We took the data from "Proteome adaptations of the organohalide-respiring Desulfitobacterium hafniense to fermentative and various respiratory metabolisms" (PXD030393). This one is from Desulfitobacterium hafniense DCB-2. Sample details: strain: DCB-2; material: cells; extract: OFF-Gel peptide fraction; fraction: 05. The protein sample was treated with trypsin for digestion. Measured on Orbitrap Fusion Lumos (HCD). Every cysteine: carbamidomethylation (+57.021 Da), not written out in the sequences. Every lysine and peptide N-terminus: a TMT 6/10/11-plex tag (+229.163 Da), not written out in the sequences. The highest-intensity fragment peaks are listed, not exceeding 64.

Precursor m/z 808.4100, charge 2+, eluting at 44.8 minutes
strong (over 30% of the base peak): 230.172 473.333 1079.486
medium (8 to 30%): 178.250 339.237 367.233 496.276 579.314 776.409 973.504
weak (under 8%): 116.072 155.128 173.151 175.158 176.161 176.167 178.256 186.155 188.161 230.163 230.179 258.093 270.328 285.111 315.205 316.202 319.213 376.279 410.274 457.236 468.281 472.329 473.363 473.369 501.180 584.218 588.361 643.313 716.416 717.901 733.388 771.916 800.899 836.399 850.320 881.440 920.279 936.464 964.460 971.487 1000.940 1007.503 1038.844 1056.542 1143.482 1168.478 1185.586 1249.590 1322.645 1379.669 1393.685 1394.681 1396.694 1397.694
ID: HEM[Oxidation]PCQDPK
Estimated probability: 99%
Other candidates: none found
Elemental formula: C62[13C]8H112N16[15N]2O21S2
Calculated monoisotopic mass: 1614.7900 Da
Matched intensity: 75%
Protein match: Glutamate synthase (NADPH), homotetrameric (Dhaf_3501, B8FQ58)
Protein positions: 8-16
Organism: Desulfitobacterium hafniense
Peak labels:
230.17	whole tag
258.09	int(PC)
339.24	a1+
367.23	b1+
376.28	y1+
468.28	a2+
473.33	y2+
496.28	b2+
501.18	int(PCQD)
579.31	b3-CH4SO+
588.36	y3+
643.31	b3+
716.42	y4+
776.41	p-CH4SO++
836.40	b5-CH4SO+
964.46	b6-CH4SO+
973.50	y6+
1056.54	y7-CH4SO+
1079.49	b7-CH4SO+
1143.48	b7+
1185.59	y8-CH4SO+
1249.59	y8+